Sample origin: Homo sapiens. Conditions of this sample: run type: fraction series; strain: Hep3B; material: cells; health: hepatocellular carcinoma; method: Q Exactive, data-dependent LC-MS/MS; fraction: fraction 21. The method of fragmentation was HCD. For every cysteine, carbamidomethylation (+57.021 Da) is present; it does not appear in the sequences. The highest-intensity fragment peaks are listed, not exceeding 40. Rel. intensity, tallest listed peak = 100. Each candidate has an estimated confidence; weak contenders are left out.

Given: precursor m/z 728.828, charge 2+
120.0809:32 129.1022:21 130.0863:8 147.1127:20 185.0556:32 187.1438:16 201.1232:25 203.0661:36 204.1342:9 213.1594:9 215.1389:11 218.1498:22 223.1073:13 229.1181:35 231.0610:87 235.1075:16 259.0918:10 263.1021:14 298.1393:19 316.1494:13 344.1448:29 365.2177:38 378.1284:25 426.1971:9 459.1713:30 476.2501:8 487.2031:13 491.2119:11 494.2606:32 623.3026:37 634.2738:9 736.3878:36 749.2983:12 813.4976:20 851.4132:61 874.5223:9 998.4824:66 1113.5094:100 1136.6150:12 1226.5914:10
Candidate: DDIDFDIEEFAK
Posterior probability: 99%
Mods: none
Elemental formula: C65H93N13O25
Intensity explained: 82%
Protein: Cytosolic non-specific dipeptidase (CNDP2, Q96KP4)
Residues: 278-289
Taxon: Homo sapiens
Stretches of unproven order: none
Fragment assignments:
147.1127	y1
218.1498	y2
365.2177	y3
494.2606	y4
623.3026	y5
736.3878	y6
851.4132	y7
998.4824	y8
1113.5094	y9
1226.5914	y10
231.0610	b2
344.1448	b3
459.1713	b4
129.1022	y1-H2O
130.0863	y1-NH3
201.1232	y2-NH3
476.2501	y4-H2O
203.0661	a2
316.1494	a3
229.1181	DI internal
235.1075	DF-CO internal
259.0918	EE internal
263.1021	DF internal
378.1284	DFD internal
487.2031	DIEE internal
491.2119	DIDF internal
120.0809	immonium F